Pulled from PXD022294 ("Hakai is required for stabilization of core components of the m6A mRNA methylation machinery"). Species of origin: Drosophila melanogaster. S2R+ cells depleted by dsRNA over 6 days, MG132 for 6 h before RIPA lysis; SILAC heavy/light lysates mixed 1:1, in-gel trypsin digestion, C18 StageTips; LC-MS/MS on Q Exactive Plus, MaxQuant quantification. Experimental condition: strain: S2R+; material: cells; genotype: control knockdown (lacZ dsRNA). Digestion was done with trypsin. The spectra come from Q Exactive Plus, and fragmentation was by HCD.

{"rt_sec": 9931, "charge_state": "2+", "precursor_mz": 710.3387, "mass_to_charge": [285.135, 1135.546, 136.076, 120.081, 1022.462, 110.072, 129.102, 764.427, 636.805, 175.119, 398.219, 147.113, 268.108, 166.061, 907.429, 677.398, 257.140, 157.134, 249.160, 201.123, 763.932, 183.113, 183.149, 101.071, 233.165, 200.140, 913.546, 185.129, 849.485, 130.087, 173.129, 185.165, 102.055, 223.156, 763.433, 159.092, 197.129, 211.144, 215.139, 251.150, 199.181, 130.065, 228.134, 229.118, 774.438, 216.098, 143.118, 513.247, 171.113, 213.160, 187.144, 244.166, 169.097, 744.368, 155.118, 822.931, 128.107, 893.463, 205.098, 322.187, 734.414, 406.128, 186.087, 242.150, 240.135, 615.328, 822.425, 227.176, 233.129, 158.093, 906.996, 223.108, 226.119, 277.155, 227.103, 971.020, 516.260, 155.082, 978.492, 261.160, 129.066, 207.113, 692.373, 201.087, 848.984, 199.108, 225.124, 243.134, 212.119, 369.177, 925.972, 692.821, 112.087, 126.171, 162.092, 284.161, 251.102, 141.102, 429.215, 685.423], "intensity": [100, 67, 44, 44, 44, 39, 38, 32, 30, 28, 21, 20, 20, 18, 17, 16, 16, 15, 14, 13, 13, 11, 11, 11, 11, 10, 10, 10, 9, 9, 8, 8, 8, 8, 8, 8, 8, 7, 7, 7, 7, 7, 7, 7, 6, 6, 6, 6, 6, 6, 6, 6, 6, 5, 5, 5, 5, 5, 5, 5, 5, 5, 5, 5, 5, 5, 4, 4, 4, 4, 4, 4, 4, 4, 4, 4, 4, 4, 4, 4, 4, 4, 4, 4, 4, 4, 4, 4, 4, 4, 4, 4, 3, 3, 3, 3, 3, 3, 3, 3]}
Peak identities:
175.119	y1 +R
516.260	y3 +LC(nem)
615.328	y4 +V
744.368	y5 +E
907.429	y6 +Y
1022.462	y7 +D
1135.546	y8 +I
636.805	y9^2+ +H
285.135	b2 +FH
398.219	b3 +I
513.247	b4 +D
158.093	y1-17
257.140	a2
185.165	internal-VL-28
201.123	internal-ID-28
213.160	internal-VL
223.156	internal-HI-28
229.118	internal-ID
251.150	internal-HI
102.055	immonium E
110.072	immonium H
112.087	immonium R-17
120.081	immonium F
136.076	immonium Y
Ranked matches:
  FHIDYEVLC(nem)R | very strong
Modifications: N-ethylmaleimide on C9
Chemical formula: C65H94N16O18S
Calculated mass: 1418.6653 Da
Cleavages seen: 8 of 9
Source protein: Dual 3',5'-cyclic-AMP and -GMP phosphodiesterase 11 (Pde11, Q9VJ79)
Position in protein: 836-845
Organism: Drosophila melanogaster